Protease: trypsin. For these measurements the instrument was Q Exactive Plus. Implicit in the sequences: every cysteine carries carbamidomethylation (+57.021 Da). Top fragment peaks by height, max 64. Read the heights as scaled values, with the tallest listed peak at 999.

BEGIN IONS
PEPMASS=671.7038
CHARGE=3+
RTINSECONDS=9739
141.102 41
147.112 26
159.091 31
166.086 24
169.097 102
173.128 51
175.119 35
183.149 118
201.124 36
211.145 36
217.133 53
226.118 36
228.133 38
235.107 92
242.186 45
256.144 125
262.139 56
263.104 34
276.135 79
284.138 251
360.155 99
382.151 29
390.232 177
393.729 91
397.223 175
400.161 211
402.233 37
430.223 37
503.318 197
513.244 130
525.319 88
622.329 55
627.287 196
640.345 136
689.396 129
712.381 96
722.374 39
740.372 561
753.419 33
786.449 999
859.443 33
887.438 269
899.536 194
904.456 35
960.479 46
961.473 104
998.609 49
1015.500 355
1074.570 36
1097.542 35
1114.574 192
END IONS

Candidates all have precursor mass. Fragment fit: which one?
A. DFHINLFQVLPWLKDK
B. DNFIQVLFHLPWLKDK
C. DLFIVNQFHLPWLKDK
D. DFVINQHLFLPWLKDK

The answer is A. Matched b and y ion counts: 17 for A, 9 for B, 9 for C and 10 for D.

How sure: 99%
What each peak is:
786.449	y(6)
740.372	b(6)
1015.500	b(8)
887.438	b(7)
284.138	int(PW)
400.161	b(3)
503.318	y(4)
627.287	b(5)
899.536	y(7)
1114.574	b(9)
390.232	y(3)
397.223	int(LPW)
640.345	int(PWLKD)
513.244	b(4)
689.396	y(5)
256.144	int(PW-CO)
183.149	int(LP-CO)
712.381	a(6)
235.107	a(2)
393.729	y(6)^2+
525.319	int(PWLK)
276.135	int(FQ)
262.139	y(2)
998.609	y(8)
242.186	int(LK)
228.133	int(IN)
211.145	int(LP)
1097.542	b(9)-NH3
263.104	b(2)
859.443	a(7)
159.091	immonium W
382.151	b(3)-H2O
147.112	y(1)